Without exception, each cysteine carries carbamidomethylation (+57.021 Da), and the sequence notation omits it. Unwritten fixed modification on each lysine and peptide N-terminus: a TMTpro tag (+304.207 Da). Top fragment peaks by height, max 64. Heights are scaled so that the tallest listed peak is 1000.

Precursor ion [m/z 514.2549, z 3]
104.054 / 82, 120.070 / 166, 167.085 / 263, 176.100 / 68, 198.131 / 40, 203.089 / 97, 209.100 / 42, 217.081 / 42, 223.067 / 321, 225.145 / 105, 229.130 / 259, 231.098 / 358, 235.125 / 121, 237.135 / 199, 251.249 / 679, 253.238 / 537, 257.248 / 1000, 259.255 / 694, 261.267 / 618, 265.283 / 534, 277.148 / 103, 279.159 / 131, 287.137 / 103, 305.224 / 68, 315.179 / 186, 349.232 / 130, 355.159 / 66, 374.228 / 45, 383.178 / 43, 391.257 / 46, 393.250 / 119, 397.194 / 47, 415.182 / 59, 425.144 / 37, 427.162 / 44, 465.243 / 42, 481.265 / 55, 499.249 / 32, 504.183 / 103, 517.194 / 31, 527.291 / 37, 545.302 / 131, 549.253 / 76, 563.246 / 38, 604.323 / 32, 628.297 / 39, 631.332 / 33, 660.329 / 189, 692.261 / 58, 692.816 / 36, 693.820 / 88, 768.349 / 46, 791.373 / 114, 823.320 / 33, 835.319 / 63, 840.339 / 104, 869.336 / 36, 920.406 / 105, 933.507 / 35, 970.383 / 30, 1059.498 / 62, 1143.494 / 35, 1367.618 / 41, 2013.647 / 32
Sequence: CREMDEQIR [high, 90%]
Formula: C55[13C]7H106N18[15N]2O21S2 | Calculated monoisotopic mass: 1539.7458 Da | Mass error: -1.9 ppm | Bond coverage: 6 of 8 | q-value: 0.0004 | Measured neutral mass: 1539.743 Da | Residues whose order the peaks leave open: Q7-R9
Matched peaks:
104.054 / 82 "imm(M)", 120.070 / 166 "?", 167.085 / 263 "?", 176.100 / 68 "?", 198.131 / 40 "?", 203.089 / 97 "?", 209.100 / 42 "?", 217.081 / 42 "?", 223.067 / 321 "?", 225.145 / 105 "?", 229.130 / 259 "?", 231.098 / 358 "?", 235.125 / 121 "?", 237.135 / 199 "?", 251.249 / 679 "?", 253.238 / 537 "?", 257.248 / 1000 "?", 259.255 / 694 "?", 261.267 / 618 "?", 265.283 / 534 "?", 277.148 / 103 "?", 279.159 / 131 "?", 287.137 / 103 "?", 305.224 / 68 "?", 315.179 / 186 "?", 349.232 / 130 "?", 355.159 / 66 "?", 374.228 / 45 "?", 383.178 / 43 "?", 391.257 / 46 "?", 393.250 / 119 "?", 397.194 / 47 "?", 415.182 / 59 "?", 425.144 / 37 "?", 427.162 / 44 "?", 465.243 / 42 "b1", 481.265 / 55 "?", 499.249 / 32 "?", 504.183 / 103 "?", 517.194 / 31 "?", 527.291 / 37 "y4-18", 545.302 / 131 "y4", 549.253 / 76 "?", 563.246 / 38 "b6^2", 604.323 / 32 "b2-17", 628.297 / 39 "?", 631.332 / 33 "?", 660.329 / 189 "y5", 692.261 / 58 "?", 692.816 / 36 "?", 693.820 / 88 "?", 768.349 / 46 "?", 791.373 / 114 "y6", 823.320 / 33 "?", 835.319 / 63 "?", 840.339 / 104 "?", 869.336 / 36 "?", 920.406 / 105 "y7", 933.507 / 35 "?", 970.383 / 30 "?", 1059.498 / 62 "y8-17", 1143.494 / 35 "?", 1367.618 / 41 "?", 2013.647 / 32 "?"

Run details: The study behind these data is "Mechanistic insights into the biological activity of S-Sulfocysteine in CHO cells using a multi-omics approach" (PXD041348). Species sampled: Cricetulus griseus. Sample conditions: run type: fraction series; strain: CHO-K1 GS; material: cells; extract: tryptic peptides, high pH reversed-phase fraction; fraction: fraction 1. Proteins were digested with trypsin. MS used: timsTOF Pro.